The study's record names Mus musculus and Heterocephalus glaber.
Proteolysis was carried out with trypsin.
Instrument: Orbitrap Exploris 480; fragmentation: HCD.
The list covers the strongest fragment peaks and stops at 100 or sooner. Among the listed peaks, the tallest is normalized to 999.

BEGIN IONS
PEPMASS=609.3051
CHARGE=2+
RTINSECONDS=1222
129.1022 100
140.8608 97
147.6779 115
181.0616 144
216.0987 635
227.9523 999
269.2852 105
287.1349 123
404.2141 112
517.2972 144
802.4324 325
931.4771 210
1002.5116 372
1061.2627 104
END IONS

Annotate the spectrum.
b2 216.0987, y9 1002.5116, y7 802.4324, y8 931.4771, y4 517.2972, b3 287.1349, y3 404.2141, y1-H2O 129.1022

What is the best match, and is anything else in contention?
1. SQAEGEVLEQK (0.99)